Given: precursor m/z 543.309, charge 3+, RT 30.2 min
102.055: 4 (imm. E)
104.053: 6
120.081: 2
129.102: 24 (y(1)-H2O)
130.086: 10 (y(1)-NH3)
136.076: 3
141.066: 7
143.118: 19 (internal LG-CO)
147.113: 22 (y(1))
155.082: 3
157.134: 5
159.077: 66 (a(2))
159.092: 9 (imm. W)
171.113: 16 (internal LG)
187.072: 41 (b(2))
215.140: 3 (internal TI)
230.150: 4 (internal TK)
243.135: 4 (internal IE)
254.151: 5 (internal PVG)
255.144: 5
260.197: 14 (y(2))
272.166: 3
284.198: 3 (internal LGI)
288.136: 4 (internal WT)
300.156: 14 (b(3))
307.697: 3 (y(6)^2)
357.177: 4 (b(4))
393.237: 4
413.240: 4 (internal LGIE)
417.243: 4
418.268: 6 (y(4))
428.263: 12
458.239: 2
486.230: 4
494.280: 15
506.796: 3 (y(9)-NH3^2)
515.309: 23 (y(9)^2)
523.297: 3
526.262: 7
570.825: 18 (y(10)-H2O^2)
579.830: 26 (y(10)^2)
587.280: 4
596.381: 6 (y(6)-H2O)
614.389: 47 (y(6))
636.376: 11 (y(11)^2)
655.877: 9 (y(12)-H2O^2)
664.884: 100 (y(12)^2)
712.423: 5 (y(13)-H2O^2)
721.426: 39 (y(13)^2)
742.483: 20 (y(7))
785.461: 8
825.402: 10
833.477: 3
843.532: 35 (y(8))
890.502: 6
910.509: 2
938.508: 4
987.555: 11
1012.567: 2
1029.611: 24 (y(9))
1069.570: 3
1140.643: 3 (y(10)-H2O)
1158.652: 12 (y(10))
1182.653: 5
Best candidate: DALGIEWTKPVGTIK
Reliability: 0.99
Theoretical neutral mass: 1626.8981 Da | Share of listed intensity explained: 82% | Bond coverage: 11 of 14 | Taxon: Methanococcus maripaludis | Neutral mass: 1626.905 Da

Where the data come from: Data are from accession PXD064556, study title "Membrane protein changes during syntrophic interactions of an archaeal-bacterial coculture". Species in the dataset: Nitratidesulfovibrio vulgaris str. Hildenborough and Methanococcus maripaludis S2. The study examines how membrane proteins change when the methanogenic archaeon Methanococcus maripaludis grows in syntrophic coculture with the bacterium Desulfovibrio vulgaris. Monocultures of each partner and cocultures were grown anaerobically in CCMA medium to stationary phase, in 5 biological replicates each, and analysed by label-free proteomics. Conditions of this sample: treatment: monoculture; material: whole cells; medium: CCMA medium, anaerobic, 37 °C; time: stationary phase. Digest: trypsin. Instrument and fragmentation method: Orbitrap Exploris 480, HCD.